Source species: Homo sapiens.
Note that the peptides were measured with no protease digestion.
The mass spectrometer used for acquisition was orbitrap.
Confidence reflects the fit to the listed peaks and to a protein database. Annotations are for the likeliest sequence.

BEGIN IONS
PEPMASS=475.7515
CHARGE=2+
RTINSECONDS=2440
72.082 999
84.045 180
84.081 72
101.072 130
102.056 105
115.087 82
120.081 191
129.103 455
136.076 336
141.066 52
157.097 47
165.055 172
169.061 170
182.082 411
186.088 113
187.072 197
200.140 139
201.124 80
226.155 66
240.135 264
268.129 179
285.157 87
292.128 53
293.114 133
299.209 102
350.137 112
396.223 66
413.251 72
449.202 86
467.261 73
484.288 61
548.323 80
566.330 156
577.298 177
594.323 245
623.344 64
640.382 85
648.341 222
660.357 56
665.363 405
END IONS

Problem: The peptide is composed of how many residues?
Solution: A total of 9 residues.

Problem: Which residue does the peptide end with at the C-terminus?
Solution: Tyrosine, written Y.

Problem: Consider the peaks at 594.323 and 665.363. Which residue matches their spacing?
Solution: The residue matching the gap of 71.040 is alanine (A), residue mass 71.037.

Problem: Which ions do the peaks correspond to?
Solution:
182.082: y1
594.323: y5
665.363: y6
187.072: b2
292.128: y2-H2O
293.114: y2-NH3
350.137: y3-NH3
449.202: y4-NH3
577.298: y5-NH3
648.341: y6-NH3
169.061: b2-H2O
268.129: b3-H2O
467.261: b5-H2O
566.330: b6-H2O
623.344: b7-H2O
102.056: a1
129.103: internal GV-CO
157.097: internal GV
186.088: internal GQ
200.140: internal AK
285.157: internal VGQ
299.209: internal VAK
413.251: internal KVGQ
72.082: imm(V)
84.045: imm(E-H2O)
84.081: imm(K-NH3)
101.072: imm(Q)
136.076: imm(Y)

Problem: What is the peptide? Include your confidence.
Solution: EGVAKVGQY
Posterior probability: 99%

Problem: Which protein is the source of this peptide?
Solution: NADH dehydrogenase [ubiquinone] 1 alpha subcomplex subunit 11 (NDUFA11, Q86Y39), residues 51 to 59.

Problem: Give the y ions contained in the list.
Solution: y1, y5 and y6.

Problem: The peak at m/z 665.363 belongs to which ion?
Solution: The m/z 665.363 peak is y6, meaning the last 6 residues (AKVGQY), charge 1+.